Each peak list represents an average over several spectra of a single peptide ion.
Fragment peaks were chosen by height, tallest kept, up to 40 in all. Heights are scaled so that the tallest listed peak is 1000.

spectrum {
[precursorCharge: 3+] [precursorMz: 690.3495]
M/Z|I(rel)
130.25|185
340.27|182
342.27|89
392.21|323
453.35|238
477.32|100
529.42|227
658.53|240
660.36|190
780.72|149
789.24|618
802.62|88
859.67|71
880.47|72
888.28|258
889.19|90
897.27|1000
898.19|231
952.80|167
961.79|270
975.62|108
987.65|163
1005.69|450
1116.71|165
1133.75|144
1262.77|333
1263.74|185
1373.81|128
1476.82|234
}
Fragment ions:
y5 529.42
y6 +E 658.53
y9 +HPI 1005.69
y10 +Q 1133.75
y11 +E 1262.77
y13++ +WQ 789.24
y15++ +DT 897.27
y16++ +E 961.79
b3 +FED 392.21
b5++ +TW 340.27
y9-H2O 987.65
y10-NH3 1116.71
y12-NH3 1373.81
y15-H2O++ 888.28
y11 isotope 1263.74
Suggested sequence: FEDTWQEQHPIELVLGK
Estimated confidence: 98%
Mods: none
Formula: C95H141N23O29
Calculated monoisotopic mass: 2068.0266 Da
Intensity explained: 70%
Backbone bonds with an ion: 10 of 16
Residues whose order the peaks leave open: H9-I11, L13-K17

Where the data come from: Sample source (organism): Zea mays. Acquired with HCD fragmentation. Low-resolution MS/MS; allow 0.5 m/z on fragment masses.